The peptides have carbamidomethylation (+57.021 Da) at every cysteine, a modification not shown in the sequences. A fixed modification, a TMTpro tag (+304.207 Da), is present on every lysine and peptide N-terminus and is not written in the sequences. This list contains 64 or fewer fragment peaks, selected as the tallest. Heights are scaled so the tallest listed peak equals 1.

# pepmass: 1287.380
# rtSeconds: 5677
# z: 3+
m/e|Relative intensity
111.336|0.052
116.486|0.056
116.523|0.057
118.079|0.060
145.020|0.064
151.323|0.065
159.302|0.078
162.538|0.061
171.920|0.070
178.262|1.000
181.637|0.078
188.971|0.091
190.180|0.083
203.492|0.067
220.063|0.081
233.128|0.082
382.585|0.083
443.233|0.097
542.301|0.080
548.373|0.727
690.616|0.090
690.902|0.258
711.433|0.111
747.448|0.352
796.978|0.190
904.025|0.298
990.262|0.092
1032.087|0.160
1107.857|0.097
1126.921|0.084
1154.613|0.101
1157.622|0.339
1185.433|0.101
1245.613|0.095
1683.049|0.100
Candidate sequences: {"IKTADQDLVVDAGQPLTMVVPYDAYPK": "90%"}
Matched intensity: 47%; Bond coverage: 8 of 26; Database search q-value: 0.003; Protein match: Titin (Ttn, A2ASS6); Organism: Mus musculus; Measured neutral mass: 3859.118 Da; Order not shown by the fragments: I1-D7, V10-D11, A12-Q14, P15-V20, P21-A24, P26-K27
Marked peaks: y2 548.373 | b8++ 747.448 | y7 1157.622 | b11++ 904.025 | b7++ 690.902 | b9++ 796.978 | b14++ 1032.087 | y3 711.433 | PLTM internal 443.233 | PLTMV internal 542.301

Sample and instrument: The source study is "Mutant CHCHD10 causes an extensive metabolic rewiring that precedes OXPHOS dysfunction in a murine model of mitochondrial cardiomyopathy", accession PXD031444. Organism: Mus musculus. Experimental condition: material: heart. Digested with trypsin. The instrument in this experiment was Orbitrap Fusion Lumos; ions were fragmented by HCD.